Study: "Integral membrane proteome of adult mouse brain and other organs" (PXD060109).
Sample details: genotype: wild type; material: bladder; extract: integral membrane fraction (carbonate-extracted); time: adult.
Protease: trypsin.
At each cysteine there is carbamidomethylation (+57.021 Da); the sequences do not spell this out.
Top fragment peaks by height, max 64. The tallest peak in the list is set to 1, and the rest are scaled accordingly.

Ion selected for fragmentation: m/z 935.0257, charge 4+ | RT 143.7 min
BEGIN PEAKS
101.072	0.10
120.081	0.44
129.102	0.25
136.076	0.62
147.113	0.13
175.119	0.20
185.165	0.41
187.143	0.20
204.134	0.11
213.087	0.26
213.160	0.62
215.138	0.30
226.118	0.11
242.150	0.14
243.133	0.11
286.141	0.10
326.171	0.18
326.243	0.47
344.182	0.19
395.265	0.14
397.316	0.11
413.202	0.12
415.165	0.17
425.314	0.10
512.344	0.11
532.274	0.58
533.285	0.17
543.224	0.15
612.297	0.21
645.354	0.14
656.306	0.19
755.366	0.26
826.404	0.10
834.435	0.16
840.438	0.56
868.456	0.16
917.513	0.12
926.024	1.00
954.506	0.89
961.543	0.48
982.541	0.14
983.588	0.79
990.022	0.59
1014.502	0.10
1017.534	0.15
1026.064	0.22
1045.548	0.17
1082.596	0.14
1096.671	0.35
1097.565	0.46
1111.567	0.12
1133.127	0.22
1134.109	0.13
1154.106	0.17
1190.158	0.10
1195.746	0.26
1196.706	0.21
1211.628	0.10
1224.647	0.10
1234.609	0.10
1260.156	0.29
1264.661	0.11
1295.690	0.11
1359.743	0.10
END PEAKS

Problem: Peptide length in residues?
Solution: Residues: 34.

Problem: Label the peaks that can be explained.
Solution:
  101.072 imm(Q)
  129.102 y1-H2O
  136.076 imm(Y)
  147.113 y1
  185.165 a2
  187.143 internal IT-CO
  213.160 b2
  215.138 internal IT
  226.118 internal APG
  242.150 internal QI
  243.133 internal LE
  326.171 internal TLE-H2O
  326.243 b3
  344.182 internal TLE
  397.316 a4
  415.165 internal PGME
  425.314 b4
  512.344 b5
  532.274 y5
  543.224 internal PGMEQ
  645.354 y6
  656.306 internal PGMEQI
  917.513 y17-NH3++
  926.024 y17++
  961.543 y18++
  983.588 y9
  1026.064 y19++
  1082.596 y20++
  1096.671 y10
  1133.127 y21++
  1195.746 y11
  1359.743 b12

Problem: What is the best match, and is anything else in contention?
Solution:
- LVLVSITLENNYLTLEAPGMEQIVLPIKLPSSNK, probability 99%

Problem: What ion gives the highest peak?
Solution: At m/z 926.024 the ion is y17++, which denotes the last 17 residues (PGMEQIVLPIKLPSSNK), charge 2+.

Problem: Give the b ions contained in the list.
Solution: b2, b3, b4, b5 and b12.

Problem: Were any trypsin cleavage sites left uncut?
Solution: The sequence shows 1: after K28.

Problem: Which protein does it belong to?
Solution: Mitochondrial amidoxime reducing component 2 (Mtarc2, Q922Q1), residues 111 to 144.